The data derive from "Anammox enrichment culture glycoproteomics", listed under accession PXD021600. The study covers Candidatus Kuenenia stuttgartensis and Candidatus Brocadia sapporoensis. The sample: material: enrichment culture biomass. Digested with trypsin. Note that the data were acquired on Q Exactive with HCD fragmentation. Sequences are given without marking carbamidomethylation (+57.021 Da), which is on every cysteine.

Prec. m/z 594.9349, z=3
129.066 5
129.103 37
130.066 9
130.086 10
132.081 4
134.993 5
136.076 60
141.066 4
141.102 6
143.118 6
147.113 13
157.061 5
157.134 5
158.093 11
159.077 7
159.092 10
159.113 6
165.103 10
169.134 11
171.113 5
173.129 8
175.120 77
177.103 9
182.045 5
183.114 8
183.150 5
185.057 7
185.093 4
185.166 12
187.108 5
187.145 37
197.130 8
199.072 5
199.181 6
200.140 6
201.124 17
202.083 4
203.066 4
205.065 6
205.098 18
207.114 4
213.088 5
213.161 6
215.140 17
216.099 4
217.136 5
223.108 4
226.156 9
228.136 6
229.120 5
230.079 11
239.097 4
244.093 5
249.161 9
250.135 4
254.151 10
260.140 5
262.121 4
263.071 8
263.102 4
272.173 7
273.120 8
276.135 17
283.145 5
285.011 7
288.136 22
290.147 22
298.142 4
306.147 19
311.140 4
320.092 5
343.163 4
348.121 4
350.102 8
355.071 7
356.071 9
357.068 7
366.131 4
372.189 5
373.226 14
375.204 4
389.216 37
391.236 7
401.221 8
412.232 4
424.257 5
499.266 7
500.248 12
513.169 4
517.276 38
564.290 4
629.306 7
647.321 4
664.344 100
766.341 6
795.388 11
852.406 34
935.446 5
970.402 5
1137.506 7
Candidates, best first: {"FGTIYSDM(ox)GMFQVDR": "99%"}
Monoisotopic mass: 1781.7753 Da; Intensity explained: 63%; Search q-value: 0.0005; Observed mass: 1781.783 Da; Order not fixed by the main ion series: F1-G2, I4-M8
Assigned peaks: y5 664.344, y1 175.120, Y immonium 136.076, y4 517.276, TI-CO internal 187.145, y3 389.216, y7 852.406, b3-H2O 288.136, y2 290.147, b3 306.147, b2 205.098, FQ internal 276.135, TI internal 215.140, y4-NH3 500.248, y6 795.388, y1-NH3 158.093, a2 177.103, TI-H2O internal 197.130, b4-H2O 401.221, y2-NH3 273.120, SDM(ox) internal 350.102, DM(ox) internal 263.071, y10-CH4SO 1137.506, GT internal 159.077, y4-H2O 499.266, SD-H2O internal 185.057, QV-CO internal 200.140, M(ox)G internal 205.065, QV internal 228.136, b7-H2O 766.341, b9-H2O 970.402, DM(ox)G internal 320.092, y8-CH4SO 935.446, y3-NH3 372.189, SD internal 203.066, YSD internal 366.131, GT-H2O internal 141.066, QVD internal 343.163, y4-H2O²⁺ 250.135, y5-NH3 647.321, YSDM(ox) internal 513.169, YSD-H2O internal 348.121, FQV internal 375.204